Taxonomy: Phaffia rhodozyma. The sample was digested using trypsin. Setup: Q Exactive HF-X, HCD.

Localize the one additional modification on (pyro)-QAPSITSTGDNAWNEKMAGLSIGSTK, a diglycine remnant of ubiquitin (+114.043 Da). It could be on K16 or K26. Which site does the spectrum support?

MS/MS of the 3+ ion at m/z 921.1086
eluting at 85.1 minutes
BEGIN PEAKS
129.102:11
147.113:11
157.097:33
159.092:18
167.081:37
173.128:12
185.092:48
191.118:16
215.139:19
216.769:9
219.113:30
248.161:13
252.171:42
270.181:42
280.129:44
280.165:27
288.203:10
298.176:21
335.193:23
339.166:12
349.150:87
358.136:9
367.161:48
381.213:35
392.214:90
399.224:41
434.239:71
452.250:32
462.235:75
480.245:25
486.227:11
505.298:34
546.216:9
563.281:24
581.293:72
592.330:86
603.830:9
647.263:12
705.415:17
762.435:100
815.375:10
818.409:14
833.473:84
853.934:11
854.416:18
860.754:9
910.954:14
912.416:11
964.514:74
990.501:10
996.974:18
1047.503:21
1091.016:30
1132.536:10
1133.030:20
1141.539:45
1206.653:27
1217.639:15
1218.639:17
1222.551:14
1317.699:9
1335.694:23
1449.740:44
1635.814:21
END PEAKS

The residue carrying it is K16: (pyro)-QAPSITSTGDNAWNEK(gg)MAGLSIGSTK. Agreement with y4 at 392.214, y6 at 592.330 and y8 at 762.435 is found for K16 but not for K26.

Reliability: 99%
Peak labels: y1-H2O = 129.102, y1 = 147.113, int(PS-CO) = 157.097, int(PS-H2O) = 167.081, int(PS) = 185.092, int(IT) = 215.139, y2 = 248.161, b3 = 280.129, int(PSI-H2O) = 280.165, int(PSI) = 298.176, y3 = 335.193, a4 = 339.166, b4-H2O = 349.150, int(GDNA) = 358.136, b4 = 367.161, y4 = 392.214, int(PSIT) = 399.224, a5 = 452.250, b5-H2O = 462.235, b5 = 480.245, int(NEK(gg)) = 486.227, y5 = 505.298, b6-H2O = 563.281, b6 = 581.293, y6 = 592.330, y11++ = 603.830, y7 = 705.415, y8 = 762.435, y14++ = 818.409, y9 = 833.473, y15++ = 853.934, y16++ = 910.954, y10 = 964.514, y18++ = 996.974, y19++ = 1047.503, y20++ = 1091.016, y21-H2O++ = 1132.536, y21-NH3++ = 1133.030, y21++ = 1141.539, y11 = 1206.653, y12 = 1335.694, y13 = 1449.740, y14 = 1635.814